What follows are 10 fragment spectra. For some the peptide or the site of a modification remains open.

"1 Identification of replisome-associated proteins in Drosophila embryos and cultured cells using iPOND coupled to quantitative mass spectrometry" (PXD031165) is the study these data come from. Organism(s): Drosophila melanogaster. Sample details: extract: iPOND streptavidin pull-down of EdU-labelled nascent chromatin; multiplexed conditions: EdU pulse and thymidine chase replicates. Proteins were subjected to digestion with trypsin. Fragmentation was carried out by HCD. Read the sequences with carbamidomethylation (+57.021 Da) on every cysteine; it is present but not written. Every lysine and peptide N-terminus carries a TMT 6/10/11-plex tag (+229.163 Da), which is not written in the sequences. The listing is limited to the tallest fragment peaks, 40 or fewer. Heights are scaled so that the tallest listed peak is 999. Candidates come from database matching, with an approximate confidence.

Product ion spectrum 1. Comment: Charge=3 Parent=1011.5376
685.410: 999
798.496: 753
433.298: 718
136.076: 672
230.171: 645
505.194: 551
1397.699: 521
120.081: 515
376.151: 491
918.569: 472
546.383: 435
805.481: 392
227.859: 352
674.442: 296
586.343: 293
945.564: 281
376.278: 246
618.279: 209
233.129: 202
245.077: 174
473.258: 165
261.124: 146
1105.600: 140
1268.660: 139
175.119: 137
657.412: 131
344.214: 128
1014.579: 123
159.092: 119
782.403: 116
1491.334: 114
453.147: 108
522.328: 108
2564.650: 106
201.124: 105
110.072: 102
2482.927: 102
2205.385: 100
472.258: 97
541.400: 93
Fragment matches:
* 376.278 = y1+ +K
* 433.298 = y2+ +G
* 546.383 = y3+ +L
* 674.442 = y4+ +Q
* 805.481 = y5+ +M
* 918.569 = y6+ +L
* 344.214 = b1+ +N
* 473.258 = b2+ +E
* 586.343 = b3+ +L
* 685.410 = b4+ +V
* 798.496 = b5+ +L
* 945.564 = b6+ +F
* 1105.600 = b7+ +C
* 1268.660 = b8+ +Y
* 1397.699 = b9+ +E
* 657.412 = y4-NH3+
* 233.129 = internal-PY-CO
* 245.077 = internal-DE
* 261.124 = internal-PY
* 376.151 = internal-PYD
* 453.147 = internal-CYE
* 472.258 = internal-VLMQ
* 505.194 = internal-EPYD
* 618.279 = internal-PYDEL
* 120.081 = F immonium
* 136.076 = Y immonium
* 230.171 = whole tag
Plausible peptides:
1. NELVLFCYEPYDELVLMQLGK as its M+1 isotope, probability 0.99
Molecular formula: C134[13C]8H221N27[15N]2O39S2
Backbone bonds with an ion: 15 of 20
Source protein: Heat shock protein 75 kDa, mitochondrial (Trap1, A1Z6L9)

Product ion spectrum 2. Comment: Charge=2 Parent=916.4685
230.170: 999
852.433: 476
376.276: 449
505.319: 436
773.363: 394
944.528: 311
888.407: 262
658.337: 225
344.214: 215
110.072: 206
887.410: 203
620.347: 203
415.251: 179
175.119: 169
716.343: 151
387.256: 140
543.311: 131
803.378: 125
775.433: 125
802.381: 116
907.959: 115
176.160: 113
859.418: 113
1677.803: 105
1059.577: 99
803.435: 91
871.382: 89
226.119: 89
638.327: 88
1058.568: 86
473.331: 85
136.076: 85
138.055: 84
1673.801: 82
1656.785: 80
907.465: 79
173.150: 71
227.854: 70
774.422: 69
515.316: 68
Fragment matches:
* 376.276 = y1+ +K
* 505.319 = y2+ +E
* 620.347 = y3+ +D
* 944.528 = y6+ +PQV
* 1058.568 = y7+ +N
* 344.214 = b1+ +N
* 415.251 = b2+ +A
* 543.311 = b3+ +Q
* 658.337 = b4+ +D
* 773.363 = b5+ +D
* 887.410 = b6+ +N
* 387.256 = a2+
* 515.316 = a3+
* 859.418 = a6+
* 226.119 = internal-PQ
* 230.170 = whole tag
* 888.407 = b6+ M+1
* 1059.577 = y7+ M+1
Plausible peptides:
1. NAQDDNPQVDEK as its M+1 isotope, probability 0.99
Molecular formula: C70[13C]8H125N19[15N]2O29
Backbone bonds with an ion: 9 of 11
Source protein: Transmembrane protein 208 (Tmem208, A1ZA77)

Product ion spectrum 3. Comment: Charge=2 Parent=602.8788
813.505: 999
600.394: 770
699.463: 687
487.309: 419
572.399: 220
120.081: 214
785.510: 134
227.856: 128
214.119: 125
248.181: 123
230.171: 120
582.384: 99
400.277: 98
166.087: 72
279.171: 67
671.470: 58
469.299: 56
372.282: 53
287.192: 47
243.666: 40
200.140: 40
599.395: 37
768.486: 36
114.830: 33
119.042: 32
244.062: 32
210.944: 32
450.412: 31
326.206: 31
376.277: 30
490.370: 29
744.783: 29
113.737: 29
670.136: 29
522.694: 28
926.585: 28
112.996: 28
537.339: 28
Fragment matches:
* 166.087 = y1+ +F
* 279.171 = y2+ +L
* 287.192 = b1+ +G
* 400.277 = b2+ +L
* 487.309 = b3+ +S
* 600.394 = b4+ +I
* 699.463 = b5+ +V
* 813.505 = b6+ +N
* 926.585 = b7+ +L
* 469.299 = b3-H2O+
* 582.384 = b4-H2O+
* 372.282 = a2+
* 572.399 = a4+
* 671.470 = a5+
* 785.510 = a6+
* 214.119 = internal-VN
* 120.081 = F immonium
* 230.171 = whole tag
Plausible peptides:
1. GLSIVNLLF, probability 0.99
Molecular formula: C55[13C]4H98N11[15N]O14
Precursor error: +0.0 ppm
Backbone bonds with an ion: 8 of 8

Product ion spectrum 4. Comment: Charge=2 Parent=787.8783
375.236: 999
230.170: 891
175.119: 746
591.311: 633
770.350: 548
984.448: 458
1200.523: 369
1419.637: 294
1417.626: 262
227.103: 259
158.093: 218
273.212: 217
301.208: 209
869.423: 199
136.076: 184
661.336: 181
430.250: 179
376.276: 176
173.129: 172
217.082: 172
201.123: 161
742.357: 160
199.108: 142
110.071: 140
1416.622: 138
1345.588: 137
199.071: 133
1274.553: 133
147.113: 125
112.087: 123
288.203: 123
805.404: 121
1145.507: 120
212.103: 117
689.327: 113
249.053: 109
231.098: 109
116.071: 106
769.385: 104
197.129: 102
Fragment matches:
* 175.119 = y1+ +R
* 288.203 = y2+ +I
* 375.236 = y3+ +S
* 591.311 = y5+ +TD
* 805.404 = y7+ +VD
* 1145.507 = y11+
* 1274.553 = y12+ +E
* 301.208 = b1+ +A
* 430.250 = b2+ +E
* 770.350 = b6+
* 869.423 = b7+ +V
* 984.448 = b8+ +D
* 1200.523 = b10+ +TD
* 158.093 = y1-NH3+
* 273.212 = a1+
* 742.357 = a6+
* 173.129 = internal-SI-CO
* 199.071 = internal-DT-H2O
* 201.123 = internal-SI
* 217.082 = internal-DT
* 112.087 = R-NH3 immonium
* 230.170 = whole tag
Plausible peptides:
1. AEGD(-h2o)GEVDTDSIR, probability 0.75
2. AEGDGE(-h2o)VDTDSIR, probability 0.10
Source protein: Lamin-B receptor (LBR, Q8MLV1)

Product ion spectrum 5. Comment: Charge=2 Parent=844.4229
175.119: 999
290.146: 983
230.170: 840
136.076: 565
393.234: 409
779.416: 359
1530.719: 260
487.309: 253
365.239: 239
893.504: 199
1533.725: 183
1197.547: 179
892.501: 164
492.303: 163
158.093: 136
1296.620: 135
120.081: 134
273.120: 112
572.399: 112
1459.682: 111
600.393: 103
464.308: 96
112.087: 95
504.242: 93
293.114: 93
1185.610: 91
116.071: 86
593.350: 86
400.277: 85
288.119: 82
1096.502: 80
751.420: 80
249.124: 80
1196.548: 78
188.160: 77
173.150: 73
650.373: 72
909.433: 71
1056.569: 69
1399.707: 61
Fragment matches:
* 175.119 = y1+ +R
* 290.146 = y2+ +D
* 504.242 = y4+ +VD
* 909.433 = y7+ +IYE
* 1196.548 = y10+ +TGE
* 393.234 = b1+ +Y
* 492.303 = b2+ +V
* 593.350 = b3+ +T
* 650.373 = b4+ +G
* 779.416 = b5+ +E
* 892.501 = b6+ +I
* 158.093 = y1-NH3+
* 273.120 = y2-NH3+
* 365.239 = a1+
* 464.308 = a2+
* 751.420 = a5+
* 288.119 = internal-TGE
* 293.114 = internal-YE
* 112.087 = R-NH3 immonium
* 136.076 = Y immonium
* 230.170 = whole tag
Plausible peptides:
1. YVTGEIYEVDDR, probability 0.99
Molecular formula: C72[13C]4H115N16[15N]O26
Precursor error: +0.5 ppm
Backbone bonds with an ion: 9 of 11
Source protein: Troponin C-akin-1 protein (Tina-1, Q9W0Y1)

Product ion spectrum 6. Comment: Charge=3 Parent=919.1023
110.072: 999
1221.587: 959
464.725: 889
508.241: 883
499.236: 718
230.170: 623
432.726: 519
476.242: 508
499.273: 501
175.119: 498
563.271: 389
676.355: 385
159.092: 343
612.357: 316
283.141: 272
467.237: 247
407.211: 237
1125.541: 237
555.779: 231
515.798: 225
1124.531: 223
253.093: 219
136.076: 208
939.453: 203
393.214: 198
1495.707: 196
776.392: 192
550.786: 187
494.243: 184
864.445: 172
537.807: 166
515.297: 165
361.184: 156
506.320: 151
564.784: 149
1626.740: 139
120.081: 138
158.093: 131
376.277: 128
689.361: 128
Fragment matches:
* 175.119 = y1+ +R
* 361.184 = y3+ +GE
* 689.361 = y6+ +TQV
* 776.392 = y7+ +S
* 939.453 = y8+ +Y
* 1124.531 = y10+ +GQ
* 1221.587 = y11+ +P
* 563.271 = b3+ +M(ox)AD
* 676.355 = b4+ +L
* 407.211 = b5++ +H
* 464.725 = b6++ +D
* 508.241 = b7++ +S
* 564.784 = b8++ +I
* 158.093 = y1-NH3+
* 499.273 = b3-CH4SO+
* 612.357 = b4-CH4SO+
* 864.445 = b6-CH4SO+
* 499.236 = b7-H2O++
* 555.779 = b8-H2O++
* 253.093 = internal-HD
* 283.141 = internal-PGQ
* 110.072 = H immonium
* 136.076 = Y immonium
* 159.092 = W immonium
* 230.170 = whole tag
* 1125.541 = y10+ M+1
Plausible peptides:
1. M(ox)ADLHDSIMSWPGQYSTQVGER as its M+2 isotope, probability 0.99
Molecular formula: C115[13C]4H182N31[15N]O39S2
Backbone bonds with an ion: 13 of 21

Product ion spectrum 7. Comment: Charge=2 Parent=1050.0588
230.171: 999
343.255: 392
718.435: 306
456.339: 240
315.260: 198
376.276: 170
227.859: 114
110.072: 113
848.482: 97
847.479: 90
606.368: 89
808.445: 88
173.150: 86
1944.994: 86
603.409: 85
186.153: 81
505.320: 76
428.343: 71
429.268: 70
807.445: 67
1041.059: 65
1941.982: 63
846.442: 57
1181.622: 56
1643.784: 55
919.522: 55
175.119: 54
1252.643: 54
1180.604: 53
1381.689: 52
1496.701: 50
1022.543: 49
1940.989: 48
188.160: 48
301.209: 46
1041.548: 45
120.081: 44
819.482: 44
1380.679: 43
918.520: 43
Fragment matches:
* 376.276 = y1+ +K
* 505.320 = y2+ +E
* 606.368 = y3+ +T
* 807.445 = y5+ +SN
* 1022.543 = y7+ +SQ
* 1180.604 = y9+ +GT
* 1380.679 = y11+ +EA
* 343.255 = b1+ +L
* 456.339 = b2+ +L
* 603.409 = b3+ +F
* 718.435 = b4+ +D
* 847.479 = b5+ +E
* 918.520 = b6+ +A
* 315.260 = a1+
* 428.343 = a2+
* 819.482 = a5+
* 120.081 = F immonium
* 230.171 = whole tag
* 808.445 = y5+ M+1
* 848.482 = b5+ M+1
* 919.522 = b6+ M+1
* 1381.689 = y11+ M+1
Plausible peptides:
1. LLFDEAGTSQSNTEK as its M+1 isotope, probability 0.99
Molecular formula: C85[13C]8H150N20[15N]2O32
Backbone bonds with an ion: 11 of 14
Source protein: Endonuclease G inhibitor, isoform A (EndoGI, Q9V3V9)

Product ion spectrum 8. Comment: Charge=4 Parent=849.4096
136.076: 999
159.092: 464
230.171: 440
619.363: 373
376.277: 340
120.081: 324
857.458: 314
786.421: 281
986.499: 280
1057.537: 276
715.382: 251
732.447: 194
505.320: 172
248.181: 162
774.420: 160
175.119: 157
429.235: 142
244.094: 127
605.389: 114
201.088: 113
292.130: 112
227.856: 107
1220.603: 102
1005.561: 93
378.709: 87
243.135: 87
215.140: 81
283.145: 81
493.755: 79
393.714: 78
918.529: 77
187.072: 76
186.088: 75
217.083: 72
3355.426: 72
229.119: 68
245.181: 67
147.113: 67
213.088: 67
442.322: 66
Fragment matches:
* 376.277 = y1+ +K
* 505.320 = y2+ +E
* 619.363 = y3+ +N
* 732.447 = y4+ +L
* 918.529 = y5+ +W
* 1005.561 = y6+ +S
* 715.382 = b4+
* 786.421 = b5+ +A
* 857.458 = b6+ +A
* 986.499 = b7+ +E
* 1057.537 = b8+ +A
* 1220.603 = b9+ +Y
* 186.088 = internal-AN
* 187.072 = internal-DA
* 201.088 = internal-AE
* 215.140 = internal-LE-CO
* 217.083 = internal-TD
* 243.135 = internal-LE
* 244.094 = internal-NE
* 292.130 = internal-YQ
* 120.081 = F immonium
* 136.076 = Y immonium
* 159.092 = W immonium
* 230.171 = whole tag
Plausible peptides:
1. QLEDAAEAYQFYTDANEAESWLNEK as its M+1 isotope, probability 0.98
Molecular formula: C145[13C]8H223N33[15N]2O52
Backbone bonds with an ion: 12 of 24
Source protein: Karst, isoform E (kst, A8JNJ6)

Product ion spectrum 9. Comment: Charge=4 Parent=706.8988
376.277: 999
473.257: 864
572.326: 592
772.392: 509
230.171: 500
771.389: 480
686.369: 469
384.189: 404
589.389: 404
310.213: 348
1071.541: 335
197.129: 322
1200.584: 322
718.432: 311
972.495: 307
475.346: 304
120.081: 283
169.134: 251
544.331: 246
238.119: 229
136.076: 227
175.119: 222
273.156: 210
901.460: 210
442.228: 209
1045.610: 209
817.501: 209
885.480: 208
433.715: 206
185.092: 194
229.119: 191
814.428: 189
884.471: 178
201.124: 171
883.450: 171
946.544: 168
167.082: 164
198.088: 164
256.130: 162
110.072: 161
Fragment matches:
* 376.277 = y1+ +K
* 475.346 = y2+ +V
* 589.389 = y3+ +N
* 718.432 = y4+ +E
* 817.501 = y5+ +V
* 946.544 = y6+ +E
* 1045.610 = y7+ +V
* 473.257 = b2+ +EN
* 572.326 = b3+ +V
* 686.369 = b4+ +N
* 814.428 = b5+ +Q
* 901.460 = b6+ +S
* 972.495 = b7+ +A
* 883.450 = b6-H2O+
* 544.331 = a3+
* 167.082 = internal-PS-H2O
* 169.134 = internal-PV-CO
* 185.092 = internal-PS
* 197.129 = internal-PV
* 201.124 = internal-VE-CO
* 229.119 = internal-VE
* 238.119 = internal-SAP-H2O
* 256.130 = internal-SAP
* 310.213 = internal-PVL
* 384.189 = internal-QSAP
* 442.228 = internal-VENV
* 230.171 = whole tag
Plausible peptides:
1. ENVNQSAPSAQPVLIVEVENVK as its M+2 isotope, probability 0.99
Molecular formula: C118[13C]8H210N30[15N]2O40
Backbone bonds with an ion: 13 of 21
Source protein: Lon protease homolog, mitochondrial (Lon, Q7KUT2)

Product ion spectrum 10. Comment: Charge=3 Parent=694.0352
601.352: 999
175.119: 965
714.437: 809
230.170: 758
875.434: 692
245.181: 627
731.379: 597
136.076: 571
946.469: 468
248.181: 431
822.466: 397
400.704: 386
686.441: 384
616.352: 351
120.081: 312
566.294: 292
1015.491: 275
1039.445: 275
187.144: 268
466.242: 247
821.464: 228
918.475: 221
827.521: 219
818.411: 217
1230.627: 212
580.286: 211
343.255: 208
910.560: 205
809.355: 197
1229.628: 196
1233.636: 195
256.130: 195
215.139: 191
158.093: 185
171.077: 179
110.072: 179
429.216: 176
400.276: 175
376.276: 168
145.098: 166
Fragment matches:
* 175.119 = y1+ +R
* 466.242 = y4+ +GFS
* 580.286 = y5+ +N
* 809.355 = y7+ +NN(deam)
* 1039.445 = y9+ +TE
* 601.352 = b4+
* 714.437 = b5+ +L
* 827.521 = b6+ +L
* 158.093 = y1-NH3+
* 731.379 = y13-H2O++
* 910.560 = b7-H2O+
* 686.441 = a5+
* 187.144 = internal-LT-CO
* 215.139 = internal-LT
* 120.081 = F immonium
* 230.170 = whole tag
Plausible peptides:
1. TVNGLLTITENN(deam)NGFSR, probability 0.60
2. TVNGLLTITEN(deam)NNGFSR, probability 0.20
3. TVNGLLTITENNN(deam)GFSR, probability 0.15
Source protein: GH07286p (Dmel\CG13850, Q9VD14)